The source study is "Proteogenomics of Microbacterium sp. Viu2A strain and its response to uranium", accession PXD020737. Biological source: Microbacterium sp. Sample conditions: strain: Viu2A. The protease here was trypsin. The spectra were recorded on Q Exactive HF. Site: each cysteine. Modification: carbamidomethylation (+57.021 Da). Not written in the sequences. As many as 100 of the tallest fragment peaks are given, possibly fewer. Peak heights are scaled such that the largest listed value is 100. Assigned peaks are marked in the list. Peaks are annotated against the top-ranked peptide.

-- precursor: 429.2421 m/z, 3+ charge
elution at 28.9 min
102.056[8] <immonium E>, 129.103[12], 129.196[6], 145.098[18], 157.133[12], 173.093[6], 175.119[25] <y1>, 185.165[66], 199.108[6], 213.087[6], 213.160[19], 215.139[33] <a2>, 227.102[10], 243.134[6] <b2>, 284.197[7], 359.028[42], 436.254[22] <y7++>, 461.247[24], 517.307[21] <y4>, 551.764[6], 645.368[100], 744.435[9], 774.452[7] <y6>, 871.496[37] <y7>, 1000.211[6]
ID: LETAPEKLTQR (99%)
Formula: C55H96N16O19 | Intensity explained: 31% | Backbone bonds with an ion: 5 of 10 | Order taken from the database: L1-E2, T3-A4, E6-K7, L8-Q10